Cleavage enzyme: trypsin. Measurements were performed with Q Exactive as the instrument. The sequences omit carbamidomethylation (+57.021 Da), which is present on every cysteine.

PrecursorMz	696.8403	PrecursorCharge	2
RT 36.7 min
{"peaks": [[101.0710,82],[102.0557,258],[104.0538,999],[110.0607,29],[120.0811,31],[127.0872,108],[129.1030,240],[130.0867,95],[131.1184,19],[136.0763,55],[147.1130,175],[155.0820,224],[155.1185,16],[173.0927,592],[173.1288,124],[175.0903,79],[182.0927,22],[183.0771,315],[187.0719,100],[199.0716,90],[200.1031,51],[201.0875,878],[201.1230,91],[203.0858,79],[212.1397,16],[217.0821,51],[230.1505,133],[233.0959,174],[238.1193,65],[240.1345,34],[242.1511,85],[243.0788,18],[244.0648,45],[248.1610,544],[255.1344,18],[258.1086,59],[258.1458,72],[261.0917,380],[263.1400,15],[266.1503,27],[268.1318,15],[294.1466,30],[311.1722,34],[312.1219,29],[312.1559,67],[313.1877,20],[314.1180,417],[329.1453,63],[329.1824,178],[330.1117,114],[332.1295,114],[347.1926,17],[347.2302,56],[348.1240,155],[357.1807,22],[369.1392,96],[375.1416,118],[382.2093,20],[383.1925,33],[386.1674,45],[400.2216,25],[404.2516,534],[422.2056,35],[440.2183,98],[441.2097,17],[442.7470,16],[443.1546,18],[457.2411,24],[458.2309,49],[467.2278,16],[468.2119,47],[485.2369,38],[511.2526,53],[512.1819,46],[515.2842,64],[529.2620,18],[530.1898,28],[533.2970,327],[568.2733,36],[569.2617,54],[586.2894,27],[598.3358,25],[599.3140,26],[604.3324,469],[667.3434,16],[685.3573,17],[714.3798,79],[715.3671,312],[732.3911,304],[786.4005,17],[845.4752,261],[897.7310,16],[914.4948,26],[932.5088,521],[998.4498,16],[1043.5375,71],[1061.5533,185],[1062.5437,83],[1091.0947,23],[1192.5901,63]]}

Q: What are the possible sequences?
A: EAMESLQAEGVTK (confident)

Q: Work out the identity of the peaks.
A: 147.1130 y1; 248.1610 y2; 347.2302 y3; 404.2516 y4; 533.2970 y5; 604.3324 y6; 732.3911 y7; 845.4752 y8; 932.5088 y9; 1061.5533 y10; 1192.5901 y11; 201.0875 b2; 332.1295 b3; 129.1030 y1-H2O; 130.0867 y1-NH3; 230.1505 y2-H2O; 515.2842 y5-H2O; 714.3798 y7-H2O; 715.3671 y7-NH3; 914.4948 y9-H2O; 1043.5375 y10-H2O; 183.0771 b2-H2O; 314.1180 b3-H2O; 530.1898 b5-H2O; 102.0557 a1; 173.0927 a2; 173.1288 internal-SL-CO; 175.0903 internal-AM-CO; 187.0719 internal-EG; 199.0716 internal-ES-H2O; 200.1031 internal-QA; 201.1230 internal-SL; 203.0858 internal-AM; 217.0821 internal-ES; 233.0959 internal-ME-CO; 240.1345 internal-GVT-H2O; 242.1511 internal-LQ; 243.0788 internal-ME-H2O; 258.1086 internal-AEG; 258.1458 internal-GVT; 261.0917 internal-ME; 311.1722 internal-SLQ-H2O; 313.1877 internal-LQA; 329.1453 internal-QAE; 329.1824 internal-SLQ; 330.1117 internal-MES-H2O; 348.1240 internal-MES; 357.1807 internal-AEGV; 386.1674 internal-QAEG; 400.2216 internal-SLQA; 101.0710 Q immonium; 104.0538 M immonium

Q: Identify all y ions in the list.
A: y1, y2, y3, y4, y5, y6, y7, y8, y9, y10 and y11.

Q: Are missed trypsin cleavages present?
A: No site was missed.

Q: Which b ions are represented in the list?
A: b2 and b3.